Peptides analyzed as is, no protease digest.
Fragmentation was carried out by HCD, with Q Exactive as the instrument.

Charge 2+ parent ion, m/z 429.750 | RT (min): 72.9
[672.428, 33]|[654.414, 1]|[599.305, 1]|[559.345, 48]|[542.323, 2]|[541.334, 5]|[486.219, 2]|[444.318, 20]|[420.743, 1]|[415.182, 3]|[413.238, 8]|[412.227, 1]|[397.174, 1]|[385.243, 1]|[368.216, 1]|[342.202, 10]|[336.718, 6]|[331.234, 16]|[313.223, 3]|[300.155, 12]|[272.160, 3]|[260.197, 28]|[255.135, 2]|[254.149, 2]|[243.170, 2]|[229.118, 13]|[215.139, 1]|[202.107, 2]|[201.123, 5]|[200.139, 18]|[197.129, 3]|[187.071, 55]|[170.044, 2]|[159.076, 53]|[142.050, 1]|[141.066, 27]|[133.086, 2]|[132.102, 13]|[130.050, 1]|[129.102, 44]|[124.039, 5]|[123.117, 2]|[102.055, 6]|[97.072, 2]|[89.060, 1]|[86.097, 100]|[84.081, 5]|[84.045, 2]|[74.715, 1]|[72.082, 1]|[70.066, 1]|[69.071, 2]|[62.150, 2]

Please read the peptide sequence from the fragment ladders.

Neutral precursor mass: 857.485 Da, from m/z 429.750 at charge 2+.

y series, read from the C-terminus, beginning at water plus a proton (19.018):
y1 132.102: +113.084 = L/I
y2 260.197: +128.095 = K
y3 331.234: +71.037 = A
y4 444.318: +113.084 = L/I
y5 559.345: +115.027 = D
y6 672.428: +113.083 = L/I
Last y ion to MH+: 186.06 = a gap consistent with W, or A + D, or E + G

Take a proton (1.007) as the start and read the b series from the N-terminus:
b 187.071: +186.064 = a gap consistent with W, or A + D, or E + G
b 300.155: +113.084 = L/I
b 415.182: +115.027 = D
b 599.305: +184.123 = a gap consistent with A + L/I
From the final b ion to the whole peptide (MH+ minus water): 241.18 = a gap consistent with K + L/I

The steps fix <186.064>LDLAKL, where a mass stands for residues that they leave open. Any L could be I.

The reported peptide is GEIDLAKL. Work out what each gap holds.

The gap of 186.064 is GE, calculated 186.064.
Peptide mass: 857.486 Da (calculated).

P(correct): 0.99
What each peak is: 84.045 (Imm-E-H2O), 84.081 (Imm-K-NH3), 86.097 (Imm-L/I), 102.055 (Imm-E), 132.102 (y(1)), 159.076 (a(2)), 187.071 (b(2)), 200.139 (internal AK), 201.123 (internal ID-CO), 229.118 (internal ID), 243.170 (y(2)-NH3), 260.197 (y(2)), 272.160 (a(3)), 300.155 (b(3)), 313.223 (y(3)-H2O), 331.234 (y(3)), 336.718 (y(6) 2+), 342.202 (internal IDL), 397.174 (b(4)-H2O), 413.238 (internal IDLA), 415.182 (b(4)), 420.743 (prec-H2O 2+), 444.318 (y(4)), 541.334 (y(5)-H2O), 542.323 (y(5)-NH3), 559.345 (y(5)), 599.305 (b(6)), 654.414 (y(6)-H2O), 672.428 (y(6))